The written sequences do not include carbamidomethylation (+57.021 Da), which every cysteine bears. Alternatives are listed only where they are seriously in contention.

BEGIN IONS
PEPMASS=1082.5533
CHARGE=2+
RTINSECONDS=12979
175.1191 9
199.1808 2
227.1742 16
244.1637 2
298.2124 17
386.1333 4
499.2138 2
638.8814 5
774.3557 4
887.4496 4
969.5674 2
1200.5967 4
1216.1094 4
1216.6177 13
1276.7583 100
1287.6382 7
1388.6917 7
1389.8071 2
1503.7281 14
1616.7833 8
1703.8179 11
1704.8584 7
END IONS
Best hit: LLAYSLDTSGDEIYTLYVK [fairly confident, 90%]
Mods: none; Formula: C100H154N20O33; Calculated monoisotopic mass: 2163.0987 Da; Mass error: -3.1 ppm; Matched intensity: 35%; Protein: Peptidase (PP_4583, Q88E83); Position in protein: 138-156; Species: Pseudomonas putida; Precursor neutral mass: 2163.092 Da
Interpreted peaks:
1200.5967: y10
1287.6382: y11
1388.6917: y12
1503.7281: y13
1616.7833: y14
1703.8179: y15
227.1742: b2
298.2124: b3
199.1808: a2

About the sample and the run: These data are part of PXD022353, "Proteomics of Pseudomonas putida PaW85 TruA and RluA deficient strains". This sample is of Pseudomonas putida KT2440 origin. Experimental condition: strain: PaW85 (KT2440 isogenic); material: whole cells; genotype: truA deletion; medium: M9 glucose + casamino acids; time: mid-log phase. Peptides were produced with trypsin as the protease. Note that the instrument was LTQ Orbitrap XL.